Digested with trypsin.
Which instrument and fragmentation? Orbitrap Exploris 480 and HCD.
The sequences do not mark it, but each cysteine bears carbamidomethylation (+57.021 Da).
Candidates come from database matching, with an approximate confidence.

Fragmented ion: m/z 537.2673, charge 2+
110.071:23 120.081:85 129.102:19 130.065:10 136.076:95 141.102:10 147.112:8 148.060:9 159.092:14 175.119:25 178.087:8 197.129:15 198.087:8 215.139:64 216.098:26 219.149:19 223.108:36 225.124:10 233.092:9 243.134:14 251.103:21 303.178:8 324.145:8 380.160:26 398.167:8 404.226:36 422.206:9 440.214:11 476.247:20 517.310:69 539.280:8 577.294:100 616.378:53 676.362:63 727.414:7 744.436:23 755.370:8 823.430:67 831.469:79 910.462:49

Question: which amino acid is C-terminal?
Arginine, R.

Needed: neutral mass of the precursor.
First m/z − 1.00728, then × 2: 1072.520 Da.

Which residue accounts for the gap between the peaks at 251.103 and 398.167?
Difference 147.064, in line with phenylalanine (F) (residue mass 147.068).

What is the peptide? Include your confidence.
- YSFVTTAER - 0.99

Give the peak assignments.
* 120.081 = imm F
* 136.076 = imm Y
* 175.119 = y1
* 223.108 = a2
* 233.092 = b2-H2O
* 251.103 = b2
* 380.160 = b3-H2O
* 398.167 = b3
* 476.247 = y4
* 577.294 = y5
* 676.362 = y6
* 823.430 = y7
* 910.462 = y8
Likely also present: ELSQVLTQR [z=2] - b2 243.134, y2 303.178, y3 404.226, y4 517.310, y5 616.378, y6 744.436, y7 831.469